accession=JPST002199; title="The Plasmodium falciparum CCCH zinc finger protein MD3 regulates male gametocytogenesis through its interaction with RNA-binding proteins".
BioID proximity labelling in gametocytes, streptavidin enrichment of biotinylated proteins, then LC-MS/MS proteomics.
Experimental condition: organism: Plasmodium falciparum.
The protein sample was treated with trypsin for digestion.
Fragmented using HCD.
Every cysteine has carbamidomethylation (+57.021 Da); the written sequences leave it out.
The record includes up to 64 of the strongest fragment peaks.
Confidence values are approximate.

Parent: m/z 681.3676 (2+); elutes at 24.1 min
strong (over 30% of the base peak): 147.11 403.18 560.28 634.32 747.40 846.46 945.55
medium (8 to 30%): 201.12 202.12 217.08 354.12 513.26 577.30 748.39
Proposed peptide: LSSEVVIGSGNTAK [0.99]
Monoisotopic mass: 1360.7198 Da
Intensity explained: 64%
Bond coverage: 6 of 13
Precursor neutral mass: 1360.721 Da
Cleavage: one end was not made by the enzyme
Order not fixed by the main ion series: L1-S2, S3-V5, S9-A13
Fragment assignments: 147.11 [y1+], 201.12 [b2+], 217.08 [int SE], 403.18 [int SSEV], 577.30 [y6+], 634.32 [y7+], 747.40 [y8+], 846.46 [y9+]